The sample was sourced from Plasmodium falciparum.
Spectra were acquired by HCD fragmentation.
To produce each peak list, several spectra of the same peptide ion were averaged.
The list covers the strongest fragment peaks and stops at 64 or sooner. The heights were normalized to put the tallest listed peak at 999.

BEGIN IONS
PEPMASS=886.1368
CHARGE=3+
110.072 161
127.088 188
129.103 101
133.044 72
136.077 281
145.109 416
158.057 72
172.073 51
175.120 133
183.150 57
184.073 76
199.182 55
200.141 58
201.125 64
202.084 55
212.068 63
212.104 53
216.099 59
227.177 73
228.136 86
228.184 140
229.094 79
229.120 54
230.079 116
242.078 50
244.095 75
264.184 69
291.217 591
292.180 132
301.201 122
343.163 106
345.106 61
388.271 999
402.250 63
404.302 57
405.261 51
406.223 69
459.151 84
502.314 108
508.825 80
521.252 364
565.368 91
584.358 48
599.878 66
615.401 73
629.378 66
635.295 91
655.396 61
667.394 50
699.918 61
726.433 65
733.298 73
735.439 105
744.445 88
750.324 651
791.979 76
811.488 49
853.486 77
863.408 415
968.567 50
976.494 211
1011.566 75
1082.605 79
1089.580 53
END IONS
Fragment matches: 291.217: y1 +K[+144.1021]; 388.271: y2 +P; 502.314: y3 +N; 615.401: y4 +L; 744.445: y5 +E; 508.825: y6^2 +K[+144.1021]; 565.368: y7^2 +L; 1011.566: y15^2; 292.180: b1 +[+144.1021]-F; 406.223: b2 +N; 521.252: b3 +D; 635.295: b4 +N; 750.324: b5 +D; 863.408: b6 +L; 976.494: b7 +L; 1089.580: b8 +L; 726.433: y5-18; 599.878: y8-98^2; 699.918: y10-98^2; 735.439: y11-98^2; 791.979: y12-98^2; 733.298: b5-17; 264.184: a1; 853.486: precursor-98^3; 199.182: internal LL-28; 200.141: internal LN-28; 201.125: internal DL-28; 202.084: internal ND-28; 212.104: internal NP; 227.177: internal LL; 228.136: internal LN; 229.120: internal DL; 230.079: internal ND; 343.163: internal NDL; 345.106: internal DND; 402.250: internal K[+144.1021]E; 459.151: internal NDND; 629.378: internal K[+144.1021]ELN; 145.109: whole tag
Rank 1: [+144.1021]-FNDNDLLLAAES[+79.9663]LK[+144.1021]ELNPK[+144.1021] (0.99)
Modifications: an iTRAQ 4-plex tag on the N-terminus, phosphorylation on S12, an iTRAQ 4-plex tag on K14 and an iTRAQ 4-plex tag on K19; Elemental formula: C107[13C]9H191N27[15N]3O38P; Monoisotopic mass: 2655.3886 Da; Share of listed intensity explained: 73%; Bonds covered: 15 of 18; Order not fixed by the main ion series: A9-S12